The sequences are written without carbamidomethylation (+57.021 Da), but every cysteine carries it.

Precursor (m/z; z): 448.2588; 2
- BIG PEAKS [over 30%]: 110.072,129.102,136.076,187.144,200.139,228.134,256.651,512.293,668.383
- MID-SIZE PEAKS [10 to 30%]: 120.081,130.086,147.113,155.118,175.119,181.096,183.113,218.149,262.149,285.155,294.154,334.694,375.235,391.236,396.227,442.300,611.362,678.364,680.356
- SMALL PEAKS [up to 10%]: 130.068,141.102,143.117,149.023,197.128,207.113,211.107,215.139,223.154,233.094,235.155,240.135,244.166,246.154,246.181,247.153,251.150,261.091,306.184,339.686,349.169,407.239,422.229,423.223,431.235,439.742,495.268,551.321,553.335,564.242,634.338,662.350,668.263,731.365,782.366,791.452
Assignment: NLGVHISR, probability 99%
Modifications: none
Chemical formula: C38H66N14O11
Matched intensity: 53%
Backbone bonds with an ion: 7 of 7
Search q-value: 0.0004
Neutral mass: 894.503 Da
Order taken from the database: none
Peak annotations:
110.072: immonium H
175.119: y1
200.139: a2
211.107: b2-NH3
223.154: internal-HI-CO
228.134: b2
251.150: internal-HI
256.651: y4²⁺
262.149: y2
285.155: b3
294.154: internal-GVH
306.184: y5²⁺
334.694: y6²⁺
375.235: y3
391.236: y7²⁺
407.239: internal-LGVH
439.742: prec-NH3²⁺
495.268: y4-NH3
512.293: y4
611.362: y5
668.383: y6

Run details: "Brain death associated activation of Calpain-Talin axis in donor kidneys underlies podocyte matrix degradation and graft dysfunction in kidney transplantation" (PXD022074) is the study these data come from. In terms of species, the sample is from Homo sapiens. The sample: run type: fraction series; material: kidney cortex biopsy, pooled; fraction: gel slice 14. Peptides were generated by digestion with trypsin. The peptides were measured on Q Exactive HF.